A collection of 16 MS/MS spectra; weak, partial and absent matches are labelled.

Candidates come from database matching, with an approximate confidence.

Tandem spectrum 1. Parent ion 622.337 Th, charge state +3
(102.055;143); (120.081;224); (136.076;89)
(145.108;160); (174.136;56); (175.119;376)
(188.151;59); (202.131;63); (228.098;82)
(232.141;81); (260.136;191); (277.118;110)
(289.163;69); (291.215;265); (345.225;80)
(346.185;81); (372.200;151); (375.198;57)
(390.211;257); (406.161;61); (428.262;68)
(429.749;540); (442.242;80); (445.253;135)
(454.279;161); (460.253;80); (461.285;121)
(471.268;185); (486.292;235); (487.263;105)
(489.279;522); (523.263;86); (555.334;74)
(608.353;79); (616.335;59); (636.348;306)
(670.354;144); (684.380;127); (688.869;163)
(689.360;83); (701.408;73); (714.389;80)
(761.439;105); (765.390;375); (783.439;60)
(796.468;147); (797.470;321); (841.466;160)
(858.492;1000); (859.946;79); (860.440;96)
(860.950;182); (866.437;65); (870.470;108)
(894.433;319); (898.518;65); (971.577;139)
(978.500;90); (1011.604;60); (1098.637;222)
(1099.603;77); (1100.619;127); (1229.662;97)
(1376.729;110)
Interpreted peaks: 858.492 is y6, 429.749 is y6++, 489.279 is b4, 175.119 is y1, 765.390 is b6, 894.433 is b7, 636.348 is b5, 390.211 is b3, 486.292 is y7++, 120.081 is immonium F, 471.268 is b4-H2O, 688.869 is y10++, 841.466 is y6-NH3, 145.108 is cleaved tag, 372.200 is b3-H2O, 102.055 is immonium E, 971.577 is y7, 684.380 is int(PNK(+144.10)AE), 1100.619 is y8, 461.285 is a4, 277.118 is int(FE), 1376.729 is y10, 761.439 is y5, 1229.662 is y9, 608.353 is a5, 555.334 is int(PNK(+144.10)A), 289.163 is b2, 866.437 is a7, 202.131 is b1, 406.161 is int(FEE), 616.335 is p-H2O+++, 375.198 is y3, 174.136 is a1
Call: (+144.10)-GSTVFEELPNK(+144.10)AER (prob. 0.99)
Mods: an iTRAQ 4-plex tag on the N-terminus and an iTRAQ 4-plex tag on K11

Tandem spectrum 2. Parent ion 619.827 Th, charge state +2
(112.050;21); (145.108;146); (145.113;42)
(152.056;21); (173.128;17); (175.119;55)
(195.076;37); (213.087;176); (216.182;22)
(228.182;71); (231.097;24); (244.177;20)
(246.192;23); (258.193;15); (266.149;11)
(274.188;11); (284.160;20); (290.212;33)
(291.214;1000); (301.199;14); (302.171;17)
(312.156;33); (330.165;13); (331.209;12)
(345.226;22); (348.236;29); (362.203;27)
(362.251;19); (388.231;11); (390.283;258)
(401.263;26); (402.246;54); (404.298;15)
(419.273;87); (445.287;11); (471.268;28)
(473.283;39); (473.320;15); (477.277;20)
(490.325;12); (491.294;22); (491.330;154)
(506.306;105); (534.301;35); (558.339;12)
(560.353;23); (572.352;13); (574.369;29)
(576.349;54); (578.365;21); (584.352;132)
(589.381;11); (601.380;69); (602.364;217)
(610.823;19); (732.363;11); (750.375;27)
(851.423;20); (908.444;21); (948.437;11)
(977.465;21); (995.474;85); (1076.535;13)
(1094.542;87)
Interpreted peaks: 291.214 is y1, 145.108 is cleaved tag, 995.474 is y9, 402.246 is y2-H2O, 534.301 is y4, 471.268 is b4-H2O, 750.375 is y6, 216.182 is a1, 908.444 is y8, 977.465 is y9-H2O, 851.423 is y7, 244.177 is b1, 477.277 is y3, 610.823 is p-H2O++, 331.209 is b2, 732.363 is y6-H2O, 948.437 is b9, 274.188 is y1-NH3, 388.231 is b3
Call: (+144.10)-VSGTESGGEK(+144.10) (prob. 0.99)
Mods: an iTRAQ 4-plex tag on the N-terminus and an iTRAQ 4-plex tag on K10

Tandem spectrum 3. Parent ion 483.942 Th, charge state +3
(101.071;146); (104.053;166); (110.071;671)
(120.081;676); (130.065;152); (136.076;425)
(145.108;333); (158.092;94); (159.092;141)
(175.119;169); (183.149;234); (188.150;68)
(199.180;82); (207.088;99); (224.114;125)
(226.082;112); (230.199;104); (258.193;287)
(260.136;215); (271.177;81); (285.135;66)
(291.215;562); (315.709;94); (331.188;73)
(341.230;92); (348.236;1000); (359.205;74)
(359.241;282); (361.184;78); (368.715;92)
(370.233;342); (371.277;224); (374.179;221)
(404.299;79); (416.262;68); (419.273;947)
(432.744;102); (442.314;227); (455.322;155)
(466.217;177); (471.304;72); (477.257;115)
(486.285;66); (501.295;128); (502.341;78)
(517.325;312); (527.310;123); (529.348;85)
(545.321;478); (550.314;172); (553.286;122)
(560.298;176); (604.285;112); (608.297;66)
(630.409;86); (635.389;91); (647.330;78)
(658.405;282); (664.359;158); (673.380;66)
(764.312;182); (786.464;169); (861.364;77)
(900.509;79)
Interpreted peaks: 348.236 is y2, 419.273 is y3, 291.215 is y1, 545.321 is b3, 145.108 is cleaved tag, 517.325 is a3, 258.193 is b1, 359.241 is b2, 658.405 is b4, 550.314 is y4, 786.464 is b5, 104.053 is immonium M, 664.359 is y5, 101.071 is immonium Q, 159.092 is immonium W, 527.310 is b3-H2O, 230.199 is a1, 341.230 is b2-H2O, 630.409 is a4, 900.509 is b6, 647.330 is y5-NH3
Call: (+144.10)-LTWLQNMAGK(+144.10) (prob. 0.99)
Mods: an iTRAQ 4-plex tag on the N-terminus and an iTRAQ 4-plex tag on K10

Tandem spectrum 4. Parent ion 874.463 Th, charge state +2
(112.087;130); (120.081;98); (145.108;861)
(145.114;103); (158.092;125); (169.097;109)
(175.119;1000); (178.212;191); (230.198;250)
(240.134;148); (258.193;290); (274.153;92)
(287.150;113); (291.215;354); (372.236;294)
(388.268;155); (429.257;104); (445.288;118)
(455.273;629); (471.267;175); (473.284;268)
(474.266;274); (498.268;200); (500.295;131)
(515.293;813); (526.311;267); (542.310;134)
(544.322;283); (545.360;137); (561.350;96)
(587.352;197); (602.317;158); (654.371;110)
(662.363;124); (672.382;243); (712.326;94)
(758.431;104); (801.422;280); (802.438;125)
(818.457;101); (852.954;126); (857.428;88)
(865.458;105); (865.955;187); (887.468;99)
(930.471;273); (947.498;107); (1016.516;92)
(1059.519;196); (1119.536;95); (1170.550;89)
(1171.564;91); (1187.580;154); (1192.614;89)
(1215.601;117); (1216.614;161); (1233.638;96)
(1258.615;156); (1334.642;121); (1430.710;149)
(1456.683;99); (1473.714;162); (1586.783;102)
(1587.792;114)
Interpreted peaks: 175.119 is y1, 145.108 is cleaved tag, 515.293 is y5, 455.273 is b3-H2O, 372.236 is b2, 258.193 is b1, 544.322 is b4, 801.422 is b6, 930.471 is b7, 473.284 is b3, 526.311 is b4-H2O, 230.198 is a1, 672.382 is b5, 498.268 is y5-NH3, 1059.519 is b8-H2O, 865.955 is p-NH3++, 1473.714 is y13-NH3, 1216.614 is b9-NH3, 1258.615 is y11-NH3, 1187.580 is y10-NH3, 240.134 is int(PAA), 112.087 is immonium R-NH3, 158.092 is y1-NH3, 445.288 is a3, 654.371 is b5-H2O, 169.097 is int(PA), 947.498 is y8, 865.458 is p-H2O++, 818.457 is y7, 120.081 is immonium F, 1233.638 is b9
Call: (+144.10)-INTAQEEFRPAATR (prob. 0.99)
Mods: an iTRAQ 4-plex tag on the N-terminus

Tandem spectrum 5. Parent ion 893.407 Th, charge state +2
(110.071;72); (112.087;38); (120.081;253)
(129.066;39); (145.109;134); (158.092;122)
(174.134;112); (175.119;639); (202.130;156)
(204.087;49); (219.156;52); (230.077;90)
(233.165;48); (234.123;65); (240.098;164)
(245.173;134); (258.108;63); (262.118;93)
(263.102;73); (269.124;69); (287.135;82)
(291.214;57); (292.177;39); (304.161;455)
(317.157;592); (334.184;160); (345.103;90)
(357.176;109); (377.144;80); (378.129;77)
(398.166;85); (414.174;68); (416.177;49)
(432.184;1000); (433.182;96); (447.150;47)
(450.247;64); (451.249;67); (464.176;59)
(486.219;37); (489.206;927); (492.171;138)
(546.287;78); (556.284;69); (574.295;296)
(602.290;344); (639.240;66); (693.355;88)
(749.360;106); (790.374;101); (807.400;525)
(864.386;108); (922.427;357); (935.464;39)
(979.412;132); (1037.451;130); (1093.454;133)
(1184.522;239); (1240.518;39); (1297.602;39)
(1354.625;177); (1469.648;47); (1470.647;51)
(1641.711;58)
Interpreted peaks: 432.184 is b3, 489.206 is b4, 175.119 is y1, 317.157 is b2, 807.400 is y6, 304.161 is y2, 922.427 is y7, 602.290 is b5, 574.295 is a5, 120.081 is immonium F, 1184.522 is y9, 1354.625 is y11, 202.130 is b1, 492.171 is int(FDDN), 145.109 is cleaved tag, 1093.454 is b9, 979.412 is b8, 1037.451 is y8, 158.092 is y1-NH3, 174.134 is a1, 864.386 is b7, 749.360 is b6, 790.374 is y6-NH3, 262.118 is int(NF), 345.103 is int(DDN), 230.077 is int(DN), 693.355 is y5, 287.135 is y2-NH3, 377.144 is int(DNF), 546.287 is y4, 378.129 is int(FDD), 263.102 is int(FD), 414.174 is b3-H2O, 234.123 is int(NF-CO), 1470.647 is y12 M+1, 416.177 is y3-NH3, 1469.648 is y12, 1297.602 is y10, 1240.518 is b10, 112.087 is immonium R-NH3
Call: (+144.10)-GDDGIFDDNFIEER (prob. 0.99)
Mods: an iTRAQ 4-plex tag on the N-terminus

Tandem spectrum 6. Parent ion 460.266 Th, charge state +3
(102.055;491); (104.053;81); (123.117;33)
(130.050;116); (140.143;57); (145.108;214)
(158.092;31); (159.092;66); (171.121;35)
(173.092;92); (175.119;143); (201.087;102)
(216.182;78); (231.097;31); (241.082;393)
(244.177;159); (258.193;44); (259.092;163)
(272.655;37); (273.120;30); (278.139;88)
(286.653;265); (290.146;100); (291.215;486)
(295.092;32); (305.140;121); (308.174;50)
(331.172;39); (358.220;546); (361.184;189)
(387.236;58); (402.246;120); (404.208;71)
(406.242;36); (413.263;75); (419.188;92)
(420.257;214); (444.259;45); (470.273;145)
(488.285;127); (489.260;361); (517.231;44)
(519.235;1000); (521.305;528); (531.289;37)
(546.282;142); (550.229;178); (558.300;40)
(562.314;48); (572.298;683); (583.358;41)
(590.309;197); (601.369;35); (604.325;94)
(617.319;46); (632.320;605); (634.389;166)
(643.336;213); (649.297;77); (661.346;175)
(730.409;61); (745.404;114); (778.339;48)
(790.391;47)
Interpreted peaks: 519.235 is b3, 632.320 is b4, 521.305 is y3, 102.055 is immonium E, 291.215 is y1, 420.257 is y2, 145.108 is cleaved tag, 634.389 is y4, 305.140 is b1, 402.246 is y2-H2O, 745.404 is b5, 604.325 is a4, 404.208 is b2
Call: (+144.10)-C(+57.02)VDLIITEK(+144.10) (prob. 0.99)
Mods: an iTRAQ 4-plex tag on the N-terminus, carbamidomethylation on C1 and an iTRAQ 4-plex tag on K9

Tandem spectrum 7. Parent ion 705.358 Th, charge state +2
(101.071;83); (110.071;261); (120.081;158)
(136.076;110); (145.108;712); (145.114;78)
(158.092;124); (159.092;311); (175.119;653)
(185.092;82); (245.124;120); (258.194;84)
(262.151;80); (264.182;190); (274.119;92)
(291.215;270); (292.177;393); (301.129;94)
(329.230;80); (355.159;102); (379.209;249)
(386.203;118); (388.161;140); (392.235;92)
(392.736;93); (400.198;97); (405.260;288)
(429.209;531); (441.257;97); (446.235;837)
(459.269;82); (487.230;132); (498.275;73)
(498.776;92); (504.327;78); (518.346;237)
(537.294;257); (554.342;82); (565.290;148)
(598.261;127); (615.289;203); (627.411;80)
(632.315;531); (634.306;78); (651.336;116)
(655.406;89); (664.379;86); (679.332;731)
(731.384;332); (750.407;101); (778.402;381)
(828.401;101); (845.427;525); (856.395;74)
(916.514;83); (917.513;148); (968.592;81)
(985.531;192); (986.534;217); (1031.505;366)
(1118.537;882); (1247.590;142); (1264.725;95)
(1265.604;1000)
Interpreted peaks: 1118.537 is y9, 446.235 is y4, 679.332 is b4, 145.108 is cleaved tag, 175.119 is y1, 632.315 is y5, 429.209 is y4-NH3, 845.427 is y7, 292.177 is b1, 778.402 is b5, 1031.505 is y8, 731.384 is y6, 159.092 is immonium W, 537.294 is a3, 379.209 is b2, 615.289 is y5-NH3, 264.182 is a1, 120.081 is immonium F, 565.290 is b3, 388.161 is int(SWN), 487.230 is int(SWNV), 158.092 is y1-NH3, 245.124 is y2-NH3, 651.336 is a4, 828.401 is y7-NH3, 750.407 is a5, 400.198 is int(WNV), 301.129 is int(WN), 274.119 is int(SW), 185.092 is int(PS), 262.151 is y2
Call: (+144.10)-FSWNVWPSSR (prob. 0.99)
Mods: an iTRAQ 4-plex tag on the N-terminus

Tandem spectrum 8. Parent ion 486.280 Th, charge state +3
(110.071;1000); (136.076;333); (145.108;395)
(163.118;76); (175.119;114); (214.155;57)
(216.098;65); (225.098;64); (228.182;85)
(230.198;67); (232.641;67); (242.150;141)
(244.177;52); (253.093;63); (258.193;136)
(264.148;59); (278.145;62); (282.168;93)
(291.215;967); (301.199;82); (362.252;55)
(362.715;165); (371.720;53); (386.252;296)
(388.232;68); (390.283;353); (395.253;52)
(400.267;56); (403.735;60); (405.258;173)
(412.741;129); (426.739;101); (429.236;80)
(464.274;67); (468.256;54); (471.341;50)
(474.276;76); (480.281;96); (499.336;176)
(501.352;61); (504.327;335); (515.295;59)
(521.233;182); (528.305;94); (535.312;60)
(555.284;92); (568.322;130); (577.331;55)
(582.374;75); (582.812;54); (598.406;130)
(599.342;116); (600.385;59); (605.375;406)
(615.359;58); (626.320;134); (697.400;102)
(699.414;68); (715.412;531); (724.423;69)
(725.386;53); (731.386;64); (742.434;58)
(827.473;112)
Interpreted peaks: 110.071 is immonium H, 291.215 is y1, 715.412 is b5, 605.375 is y4, 145.108 is cleaved tag, 390.283 is y2, 504.327 is y3, 386.252 is b2, 499.336 is b3, 362.715 is y5-H2O++, 242.150 is int(QL), 258.193 is b1, 697.400 is b5-H2O, 426.739 is b6++, 480.281 is p-H2O+++, 429.236 is y6++, 582.374 is b4-H2O, 724.423 is y5-H2O, 230.198 is a1, 216.098 is int(TN), 225.098 is int(DH-CO), 253.093 is int(DH), 600.385 is b4, 742.434 is y5, 214.155 is int(QL-CO), 468.256 is b7-H2O++, 371.720 is y5++, 471.341 is a3
Call: (+144.10)-IQLTDHTNVK(+144.10) (prob. 0.90)
Mods: an iTRAQ 4-plex tag on the N-terminus and an iTRAQ 4-plex tag on K10

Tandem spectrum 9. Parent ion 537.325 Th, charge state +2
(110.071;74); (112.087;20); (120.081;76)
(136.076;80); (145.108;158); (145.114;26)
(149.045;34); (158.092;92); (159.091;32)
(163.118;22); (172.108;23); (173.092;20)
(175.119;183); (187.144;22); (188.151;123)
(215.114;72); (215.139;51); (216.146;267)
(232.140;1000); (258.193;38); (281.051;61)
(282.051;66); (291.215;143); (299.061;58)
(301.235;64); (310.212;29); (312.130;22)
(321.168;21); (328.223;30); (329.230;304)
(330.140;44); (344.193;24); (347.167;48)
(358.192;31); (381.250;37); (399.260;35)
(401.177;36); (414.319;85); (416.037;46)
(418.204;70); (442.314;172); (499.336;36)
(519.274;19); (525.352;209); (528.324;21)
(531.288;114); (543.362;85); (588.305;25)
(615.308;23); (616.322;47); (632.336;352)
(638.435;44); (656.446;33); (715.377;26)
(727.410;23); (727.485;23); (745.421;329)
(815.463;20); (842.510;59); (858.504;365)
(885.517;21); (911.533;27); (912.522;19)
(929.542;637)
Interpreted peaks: 232.140 is y2, 858.504 is y8, 632.336 is y6, 745.421 is y7, 329.230 is b2, 216.146 is b1, 525.352 is b4-H2O, 175.119 is y1, 442.314 is b3, 145.108 is cleaved tag, 188.151 is a1, 531.288 is y5, 158.092 is y1-NH3, 414.319 is a3, 543.362 is b4, 215.114 is y2-NH3, 418.204 is y4, 301.235 is a2, 842.510 is b7, 215.139 is int(LT), 347.167 is y3, 330.140 is y3-NH3, 638.435 is b5-H2O, 401.177 is y4-NH3, 399.260 is int(LTLA), 656.446 is b5, 328.223 is int(LLT), 310.212 is int(LLT-H2O), 615.308 is y6-NH3, 727.485 is b6, 727.410 is y7-H2O, 187.144 is int(LT-CO), 528.324 is p-H2O++, 112.087 is immonium R-NH3
Call: (+144.10)-ALLTLADGR (prob. 0.99)
Mods: an iTRAQ 4-plex tag on the N-terminus

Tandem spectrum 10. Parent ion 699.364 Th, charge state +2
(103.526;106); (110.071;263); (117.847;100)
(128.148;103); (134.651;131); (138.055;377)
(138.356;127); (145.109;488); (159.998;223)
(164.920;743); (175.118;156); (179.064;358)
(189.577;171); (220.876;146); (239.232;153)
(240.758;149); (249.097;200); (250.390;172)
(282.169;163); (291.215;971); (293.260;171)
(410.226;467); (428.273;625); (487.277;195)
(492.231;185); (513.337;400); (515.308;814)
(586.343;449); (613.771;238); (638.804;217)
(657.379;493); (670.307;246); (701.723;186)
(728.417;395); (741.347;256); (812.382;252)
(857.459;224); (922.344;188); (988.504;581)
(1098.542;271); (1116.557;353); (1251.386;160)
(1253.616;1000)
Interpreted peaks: 291.215 is y1, 515.308 is y3, 428.273 is y2, 988.504 is y8, 657.379 is y5, 145.109 is cleaved tag, 410.226 is b2, 586.343 is y4, 728.417 is y6, 1116.557 is y9, 1098.542 is y9-H2O, 110.071 is immonium H, 741.347 is b5, 812.382 is b6, 670.307 is b4, 857.459 is y7, 282.169 is b1
Call: (+144.10)-HQMEAAASHK(+144.10) (prob. 0.99)
Mods: an iTRAQ 4-plex tag on the N-terminus and an iTRAQ 4-plex tag on K10

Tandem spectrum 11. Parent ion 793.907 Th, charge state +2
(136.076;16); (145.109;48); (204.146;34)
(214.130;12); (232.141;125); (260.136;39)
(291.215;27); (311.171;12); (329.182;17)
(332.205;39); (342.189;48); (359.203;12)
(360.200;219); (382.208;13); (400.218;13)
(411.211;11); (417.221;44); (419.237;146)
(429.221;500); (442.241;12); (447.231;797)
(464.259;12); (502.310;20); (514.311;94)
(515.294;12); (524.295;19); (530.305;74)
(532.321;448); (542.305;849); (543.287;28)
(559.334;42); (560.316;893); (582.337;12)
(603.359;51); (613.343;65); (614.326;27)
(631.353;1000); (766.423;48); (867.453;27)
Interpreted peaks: 232.141 is a1, 145.109 is cleaved tag, 260.136 is b1, 867.453 is y6, 291.215 is y1, 136.076 is immonium Y, 582.337 is y3, 442.241 is b3-H2O, 359.203 is b2
Call: (+144.10)-DVTPYPGMYQK(+144.10) (prob. 0.70)

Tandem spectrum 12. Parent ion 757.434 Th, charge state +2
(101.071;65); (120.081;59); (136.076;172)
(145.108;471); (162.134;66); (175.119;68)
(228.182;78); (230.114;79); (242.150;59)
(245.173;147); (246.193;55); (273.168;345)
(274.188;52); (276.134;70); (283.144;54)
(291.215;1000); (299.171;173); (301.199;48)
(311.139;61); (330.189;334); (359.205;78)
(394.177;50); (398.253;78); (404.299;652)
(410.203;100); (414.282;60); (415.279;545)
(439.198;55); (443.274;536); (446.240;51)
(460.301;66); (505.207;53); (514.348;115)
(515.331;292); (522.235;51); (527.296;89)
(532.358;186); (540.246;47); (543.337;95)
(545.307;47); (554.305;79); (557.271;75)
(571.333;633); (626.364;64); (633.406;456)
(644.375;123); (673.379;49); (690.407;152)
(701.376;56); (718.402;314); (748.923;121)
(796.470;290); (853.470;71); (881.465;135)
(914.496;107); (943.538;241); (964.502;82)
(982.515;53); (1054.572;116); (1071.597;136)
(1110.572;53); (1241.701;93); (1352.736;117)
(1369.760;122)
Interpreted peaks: 291.215 is y1, 404.299 is y2, 571.333 is b4, 415.279 is a3, 443.274 is b3, 145.108 is cleaved tag, 633.406 is y4, 273.168 is b1, 330.189 is b2, 718.402 is b5, 515.331 is y3-NH3, 796.470 is y5, 943.538 is y6, 532.358 is y3, 299.171 is int(GIQ), 136.076 is immonium Y, 690.407 is a5, 245.173 is a1, 1071.597 is y7, 881.465 is b6, 748.923 is p-NH3++, 1054.572 is y7-NH3, 514.348 is y3-H2O, 543.337 is a4, 1241.701 is y9, 527.296 is y7-H2O++, 964.502 is b7-H2O, 554.305 is b4-NH3, 230.114 is int(TQ), 853.470 is a6, 276.134 is int(QF), 101.071 is immonium Q, 311.139 is int(FY), 242.150 is int(IQ), 120.081 is immonium F, 701.376 is b5-NH3, 439.198 is int(QFY), 283.144 is int(FY-CO), 982.515 is b7, 1110.572 is b8, 274.188 is y1-NH3, 446.240 is int(GIQF), 540.246 is int(QFYT)
Call: (+144.10)-QGIQFYTQLK(+144.10) (prob. 0.99)
Mods: an iTRAQ 4-plex tag on the N-terminus and an iTRAQ 4-plex tag on K10

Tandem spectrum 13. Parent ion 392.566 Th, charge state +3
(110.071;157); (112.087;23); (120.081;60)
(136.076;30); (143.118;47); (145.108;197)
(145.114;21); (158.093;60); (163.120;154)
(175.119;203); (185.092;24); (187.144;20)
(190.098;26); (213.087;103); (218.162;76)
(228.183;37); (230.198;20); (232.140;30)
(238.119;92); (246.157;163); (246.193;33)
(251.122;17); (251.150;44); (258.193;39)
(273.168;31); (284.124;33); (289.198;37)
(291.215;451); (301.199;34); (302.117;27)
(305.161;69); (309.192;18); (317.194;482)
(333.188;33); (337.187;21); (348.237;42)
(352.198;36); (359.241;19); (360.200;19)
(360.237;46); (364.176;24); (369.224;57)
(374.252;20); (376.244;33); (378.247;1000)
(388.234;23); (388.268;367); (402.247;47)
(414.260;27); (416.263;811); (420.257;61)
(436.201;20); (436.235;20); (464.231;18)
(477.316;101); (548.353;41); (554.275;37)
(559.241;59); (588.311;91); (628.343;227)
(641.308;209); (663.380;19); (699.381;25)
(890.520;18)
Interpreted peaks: 378.247 is y2, 416.263 is b3, 317.194 is b2, 291.215 is y1, 388.268 is a3, 628.343 is b5, 145.108 is cleaved tag, 246.157 is b1, 213.087 is int(PD), 477.316 is y3, 218.162 is a1, 360.237 is y2-H2O, 548.353 is y4, 289.198 is a2, 284.124 is int(PDA), 699.381 is b6, 185.092 is int(PD-CO), 663.380 is y5
Call: (+144.10)-TAVPDAVSK(+144.10) (prob. 0.99)
Mods: an iTRAQ 4-plex tag on the N-terminus and an iTRAQ 4-plex tag on K9

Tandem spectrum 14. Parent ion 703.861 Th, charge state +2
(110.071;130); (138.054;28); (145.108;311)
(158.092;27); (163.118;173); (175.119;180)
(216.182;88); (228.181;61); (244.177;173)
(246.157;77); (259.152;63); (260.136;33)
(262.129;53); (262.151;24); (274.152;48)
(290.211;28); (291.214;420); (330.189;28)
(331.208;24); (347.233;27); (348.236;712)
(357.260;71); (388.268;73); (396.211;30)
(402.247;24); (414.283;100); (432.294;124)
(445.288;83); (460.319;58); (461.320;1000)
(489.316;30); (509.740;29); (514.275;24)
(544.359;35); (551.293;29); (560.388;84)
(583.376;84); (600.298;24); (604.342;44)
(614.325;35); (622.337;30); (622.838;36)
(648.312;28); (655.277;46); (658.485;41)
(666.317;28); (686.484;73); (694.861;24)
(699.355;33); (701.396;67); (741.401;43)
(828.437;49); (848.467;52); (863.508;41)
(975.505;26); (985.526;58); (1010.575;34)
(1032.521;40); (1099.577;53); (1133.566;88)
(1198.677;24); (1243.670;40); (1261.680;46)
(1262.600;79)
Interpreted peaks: 145.108 is cleaved tag, 175.119 is y1, 110.071 is immonium H, 1133.566 is y10, 246.157 is a1, 828.437 is y7, 274.152 is b1, 604.342 is y5, 741.401 is y6, 1032.521 is y9, 509.740 is b8++, 648.312 is b5-H2O, 666.317 is b5, 158.092 is y1-NH3, 975.505 is y8, 694.861 is p-H2O++
Call: (+144.10)-ETGFSHSQITR (prob. 0.90)
Mods: an iTRAQ 4-plex tag on the N-terminus

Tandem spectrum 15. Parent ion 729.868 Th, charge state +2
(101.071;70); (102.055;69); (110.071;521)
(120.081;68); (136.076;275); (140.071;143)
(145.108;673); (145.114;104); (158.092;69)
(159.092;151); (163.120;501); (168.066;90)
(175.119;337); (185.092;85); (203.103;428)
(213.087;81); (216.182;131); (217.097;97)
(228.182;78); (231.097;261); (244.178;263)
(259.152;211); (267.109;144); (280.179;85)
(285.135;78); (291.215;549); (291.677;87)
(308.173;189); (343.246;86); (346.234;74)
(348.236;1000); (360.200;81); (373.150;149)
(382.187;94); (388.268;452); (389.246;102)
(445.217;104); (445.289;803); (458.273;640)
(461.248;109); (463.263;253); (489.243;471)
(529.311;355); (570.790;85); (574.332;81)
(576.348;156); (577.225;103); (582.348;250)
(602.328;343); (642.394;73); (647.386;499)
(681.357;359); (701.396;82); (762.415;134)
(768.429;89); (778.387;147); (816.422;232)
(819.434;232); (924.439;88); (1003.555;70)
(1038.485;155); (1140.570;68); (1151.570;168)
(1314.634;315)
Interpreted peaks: 145.108 is cleaved tag, 681.357 is y5, 175.119 is y1, 136.076 is immonium Y, 308.173 is b1, 1151.570 is y9, 1038.485 is y8, 778.387 is b5, 924.439 is y7, 280.179 is a1, 101.071 is immonium Q, 158.092 is y1-NH3, 102.055 is immonium E
Call: (+144.10)-YLNQDYETLR (prob. 0.90)
Mods: an iTRAQ 4-plex tag on the N-terminus

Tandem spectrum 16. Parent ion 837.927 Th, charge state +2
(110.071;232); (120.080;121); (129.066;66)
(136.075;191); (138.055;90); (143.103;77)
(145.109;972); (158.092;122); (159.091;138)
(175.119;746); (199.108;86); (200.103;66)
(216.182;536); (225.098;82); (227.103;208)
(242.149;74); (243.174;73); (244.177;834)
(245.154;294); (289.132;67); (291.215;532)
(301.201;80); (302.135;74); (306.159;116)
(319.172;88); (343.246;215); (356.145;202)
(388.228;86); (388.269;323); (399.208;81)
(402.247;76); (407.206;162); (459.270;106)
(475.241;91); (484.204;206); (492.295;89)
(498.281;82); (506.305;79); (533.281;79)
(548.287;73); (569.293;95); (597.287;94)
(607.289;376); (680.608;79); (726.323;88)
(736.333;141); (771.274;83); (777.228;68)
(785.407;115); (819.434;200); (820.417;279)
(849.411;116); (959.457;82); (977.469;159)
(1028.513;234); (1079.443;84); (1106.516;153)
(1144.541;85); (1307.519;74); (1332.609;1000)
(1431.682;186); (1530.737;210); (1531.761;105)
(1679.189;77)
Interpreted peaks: 1332.609 is y11, 145.109 is cleaved tag, 244.177 is b1, 175.119 is y1, 216.182 is a1, 607.289 is y5, 343.246 is b2, 227.103 is int(PE), 484.204 is int(PEEQ), 356.145 is int(PEE), 1431.682 is y12, 407.206 is y3, 977.469 is y8, 1106.516 is y9, 736.333 is y6, 158.092 is y1-NH3, 306.159 is y2, 849.411 is y7, 597.287 is int(PEEQL), 199.108 is int(PE-CO), 959.457 is y8-H2O, 242.149 is int(QL), 302.135 is int(AET), 289.132 is y2-NH3
Call: (+144.10)-VVPEEQLEAETMR (prob. 0.99)
Mods: an iTRAQ 4-plex tag on the N-terminus

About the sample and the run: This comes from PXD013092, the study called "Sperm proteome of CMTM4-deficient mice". Sample organism: Mus musculus. Cmtm4 knockout mice made by CRISPR-Cas9 show male infertility. Sperm proteins from pooled knockout and wild-type mice were compared by iTRAQ-labelled quantitative proteomics. Experimental condition: material: sperm; itraq mix: Cmtm4 knockout and wild type. Protease: trypsin. Instrument = Q Exactive.